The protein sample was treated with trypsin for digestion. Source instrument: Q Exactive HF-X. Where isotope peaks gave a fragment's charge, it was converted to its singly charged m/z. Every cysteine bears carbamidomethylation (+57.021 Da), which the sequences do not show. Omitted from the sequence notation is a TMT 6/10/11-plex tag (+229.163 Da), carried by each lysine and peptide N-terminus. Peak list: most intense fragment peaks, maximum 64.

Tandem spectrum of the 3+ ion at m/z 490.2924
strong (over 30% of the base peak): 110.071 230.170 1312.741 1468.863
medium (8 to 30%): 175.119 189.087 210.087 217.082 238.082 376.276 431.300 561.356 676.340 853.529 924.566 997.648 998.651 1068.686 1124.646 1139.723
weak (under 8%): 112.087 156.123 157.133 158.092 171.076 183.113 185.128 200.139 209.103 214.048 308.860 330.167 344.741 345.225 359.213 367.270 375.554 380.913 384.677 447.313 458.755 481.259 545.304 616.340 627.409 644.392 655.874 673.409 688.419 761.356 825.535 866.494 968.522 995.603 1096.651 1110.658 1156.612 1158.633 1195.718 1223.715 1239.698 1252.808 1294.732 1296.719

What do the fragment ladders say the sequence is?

A precursor at m/z 490.2924 with charge 3+ means a neutral mass of 1467.855 Da.

y series from the C-terminal end, starting value H2O + H+ (19.018):
y1 175.119: +156.101 = R
y3 345.225: +170.106 = tentatively A + V, or G + L/I, order unknown
y5 545.304: +200.079 = tentatively A + E, order unknown
y6 616.340: +71.036 = A
y8 1110.658: +494.318 = tentatively H + K(+229.16), order unknown
Delta (MH+ - last y): 358.20 = E with the terminal +229.16

b series (read from the N-terminus; start 1.007, a proton):
b1 359.213: +358.206 = E with the terminal +229.16
b3 853.529: +494.316 = tentatively H + K(+229.16), order unknown
b4 924.566: +71.037 = A
b5 995.603: +71.037 = A
b6 1124.646: +129.043 = E
b7 1223.715: +99.069 = V
Between the last b ion and the whole peptide (MH+ - H2O): 227.14 = tentatively A + R, or L/I + N, or Q + V, order unknown

Joining the ladders at b 1223.715 and y 175.119: 71.04 = A

What the steps support is E<494.316>AAEVAR; they leave the rest open.

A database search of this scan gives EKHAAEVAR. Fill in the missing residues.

494.316: K(+229.16)H, 494.317 by calculation
The peptide's calculated mass is 1467.856 Da.

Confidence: 0.99
Annotated peaks: 175.119 y1; 345.225 y3; 545.304 y5; 616.340 y6; 1110.658 y8; 359.213 b1; 853.529 b3; 924.566 b4; 995.603 b5; 1124.646 b6; 1223.715 b7; 158.092 y1-NH3; 825.535 a3; 1096.651 a6; 1195.718 a7; 1468.863 precursor; 110.071 H immonium; 112.087 R-NH3 immonium; 230.170 intact tag